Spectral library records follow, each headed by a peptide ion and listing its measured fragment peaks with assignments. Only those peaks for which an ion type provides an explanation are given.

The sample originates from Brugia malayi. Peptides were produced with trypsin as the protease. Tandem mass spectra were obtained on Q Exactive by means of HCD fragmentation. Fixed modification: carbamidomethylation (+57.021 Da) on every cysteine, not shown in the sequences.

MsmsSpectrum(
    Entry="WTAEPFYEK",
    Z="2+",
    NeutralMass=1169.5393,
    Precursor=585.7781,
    masses=[102.055, 120.081, 129.102, 130.086, 136.076, 147.113, 159.092, 258.145, 260.139, 270.124, 276.156, 288.134, 341.161, 408.192, 439.219, 537.235, 577.264, 683.341, 794.372, 883.420, 984.469],
    heights=[10, 43, 31, 23, 35, 26, 100, 17, 11, 8, 7, 12, 7, 11, 19, 10, 6, 45, 7, 35, 18],
    ann=["imm(E)", "imm(F)", "y1-H2O", "y1-NH3", "imm(Y)", "y1", "imm(W)", "y2-H2O", "a2", "b2-H2O", "y2", "b2", "b3-H2O", "int. PFY", "y3", "int. EPFY", "parent-NH3²⁺", "y5", "y6-H2O", "y7", "y8"]
)
Probability correct: 99%

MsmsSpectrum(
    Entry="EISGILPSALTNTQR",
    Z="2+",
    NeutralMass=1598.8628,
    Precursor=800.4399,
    masses=[101.071, 102.055, 145.060, 158.092, 167.081, 175.118, 185.091, 201.123, 215.138, 216.097, 225.123, 238.118, 240.133, 243.133, 256.128, 258.144, 312.154, 369.175, 369.210, 371.228, 387.186, 472.275, 482.260, 494.263, 500.270, 550.806, 585.358, 595.343, 613.353, 619.313, 732.396, 803.433, 890.467, 969.508, 970.498, 987.519, 1100.603, 1357.739],
    heights=[3, 8, 6, 4, 9, 11, 6, 3, 27, 4, 7, 9, 6, 12, 11, 17, 8, 16, 4, 5, 16, 10, 12, 6, 20, 4, 4, 5, 9, 7, 6, 5, 7, 4, 3, 100, 29, 3],
    ann=["imm(Q)", "a1", "int. SG", "y1-NH3", "int. PS-H2O", "y1", "int. PS", "int. IS", "a2", "int. TN", "b2-H2O", "int. PSA-H2O", "int. ISG-H2O", "b2", "int. PSA", "int. ISG", "b3-H2O", "b4-H2O", "int. LPSA", "int. ISGI", "b4", "a5", "b5-H2O", "y9²⁺", "b5", "y10²⁺", "a6", "b6-H2O", "b6", "y5", "y6", "y7", "y8", "y9-H2O", "y9-NH3", "y9", "y10", "y13"]
)
Probability correct: 99%

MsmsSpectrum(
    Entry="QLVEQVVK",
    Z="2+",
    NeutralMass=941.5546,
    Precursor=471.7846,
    masses=[101.071, 102.055, 129.102, 130.086, 147.112, 171.149, 185.164, 199.144, 200.139, 201.123, 213.159, 214.154, 224.139, 225.123, 228.133, 228.170, 229.118, 240.097, 242.149, 246.180, 258.108, 323.207, 324.191, 327.202, 339.165, 341.216, 345.248, 351.212, 357.176, 452.249, 453.232, 455.296, 456.244, 456.280, 462.778, 580.307, 581.297, 584.339, 602.349, 679.375, 680.363, 701.417, 778.442, 814.501],
    heights=[13, 4, 15, 19, 35, 3, 2, 2, 5, 6, 1, 20, 21, 5, 4, 2, 10, 12, 5, 18, 13, 9, 8, 2, 7, 2, 8, 9, 19, 11, 1, 3, 5, 5, 100, 21, 3, 7, 34, 11, 5, 27, 4, 3],
    ann=["a1", "imm(E)", "y1-H2O", "y1-NH3", "y1", "int. VV-CO", "int. LV-CO", "int. VV", "int. QV-CO", "int. VE-CO", "int. LV", "a2", "b2-H2O", "b2-NH3", "int. QV", "y2-H2O", "int. VE", "int. EQ-H2O", "b2", "y2", "int. EQ", "b3-H2O", "b3-NH3", "int. QVV", "int. VEQ-H2O", "b3", "y3", "y6²⁺", "int. VEQ", "b4-H2O", "b4-NH3", "y4-H2O", "int. VEQV", "y4-NH3", "parent-H2O²⁺", "b5-H2O", "b5-NH3", "y5-H2O", "y5", "b6-H2O", "b6-NH3", "y6", "b7-H2O", "y7"]
)
Probability correct: 99%

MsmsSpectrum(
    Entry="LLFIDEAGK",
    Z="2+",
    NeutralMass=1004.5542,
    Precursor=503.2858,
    masses=[102.055, 120.081, 129.102, 130.086, 147.112, 186.123, 199.180, 204.133, 227.175, 275.171, 316.113, 386.203, 404.213, 519.239, 632.323, 779.391, 892.474],
    heights=[5, 100, 10, 4, 5, 16, 27, 8, 10, 7, 3, 3, 4, 8, 7, 29, 4],
    ann=["imm(E)", "imm(F)", "y1-H2O", "y1-NH3", "y1", "y2-H2O", "a2", "y2", "b2", "y3", "int. DEA", "y4-H2O", "y4", "y5", "y6", "y7", "y8"]
)
Probability correct: 99%

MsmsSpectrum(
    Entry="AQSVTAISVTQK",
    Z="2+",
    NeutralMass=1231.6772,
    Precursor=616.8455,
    masses=[101.071, 129.102, 130.086, 147.112, 183.076, 200.102, 257.160, 258.144, 269.123, 270.107, 270.144, 287.134, 288.154, 368.191, 376.217, 475.286, 562.317, 675.400, 746.439, 847.485, 946.553, 1033.586],
    heights=[28, 39, 17, 27, 69, 100, 15, 17, 52, 12, 31, 26, 19, 20, 44, 15, 43, 26, 26, 64, 22, 82],
    ann=["imm(Q)", "y1-H2O", "y1-NH3", "y1", "b2-NH3", "b2", "y2-H2O", "y2-NH3", "b3-H2O", "b3-NH3", "int. SVT-H2O", "b3", "int. SVT", "b4-H2O", "y3", "y4", "y5", "y6", "y7", "y8", "y9", "y10"]
)
Probability correct: 99%